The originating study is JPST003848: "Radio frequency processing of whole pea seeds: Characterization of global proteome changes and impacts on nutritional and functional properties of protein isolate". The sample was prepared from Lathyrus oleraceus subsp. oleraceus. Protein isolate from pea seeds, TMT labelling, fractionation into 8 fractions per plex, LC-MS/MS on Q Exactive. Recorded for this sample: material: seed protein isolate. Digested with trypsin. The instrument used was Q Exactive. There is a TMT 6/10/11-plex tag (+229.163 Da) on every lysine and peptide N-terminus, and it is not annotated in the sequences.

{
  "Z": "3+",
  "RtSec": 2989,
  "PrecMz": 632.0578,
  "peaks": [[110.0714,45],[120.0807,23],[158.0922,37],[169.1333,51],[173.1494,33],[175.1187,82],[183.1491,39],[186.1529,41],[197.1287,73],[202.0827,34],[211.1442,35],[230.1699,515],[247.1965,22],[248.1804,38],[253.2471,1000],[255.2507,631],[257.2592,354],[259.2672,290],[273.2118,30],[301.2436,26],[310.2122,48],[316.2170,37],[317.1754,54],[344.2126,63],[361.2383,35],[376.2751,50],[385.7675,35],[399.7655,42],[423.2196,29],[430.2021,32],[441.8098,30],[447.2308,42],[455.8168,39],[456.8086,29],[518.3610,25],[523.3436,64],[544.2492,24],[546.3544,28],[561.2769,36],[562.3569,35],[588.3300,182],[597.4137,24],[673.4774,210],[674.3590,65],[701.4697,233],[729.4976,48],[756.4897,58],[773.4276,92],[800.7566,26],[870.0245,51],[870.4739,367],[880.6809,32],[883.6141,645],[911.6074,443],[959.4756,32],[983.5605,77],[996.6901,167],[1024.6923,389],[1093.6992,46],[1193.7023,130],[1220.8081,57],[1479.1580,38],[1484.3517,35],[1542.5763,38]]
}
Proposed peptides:
  NKPILPVLNSQGR - almost certain
Mods: only the fixed ones | Calculated mass: 1893.1566 Da | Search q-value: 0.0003 | Order taken from the database: S10-G12
What each peak is: 158.0922 -> y1-NH3 | 175.1187 -> y1 | 230.1699 -> intact tag | 310.2122 -> internal LPV | 316.2170 -> a1 | 344.2126 -> b1 | 399.7655 -> b3(2+) | 430.2021 -> y4-NH3 | 447.2308 -> y4 | 544.2492 -> y5-NH3 | 561.2769 -> y5 | 673.4774 -> a2 | 674.3590 -> y6 | 701.4697 -> b2 | 773.4276 -> y7 | 870.4739 -> y8 | 883.6141 -> a4 | 911.6074 -> b4 | 983.5605 -> y9 | 996.6901 -> a5 | 1024.6923 -> b5 | 1193.7023 -> y11 | 1220.8081 -> b7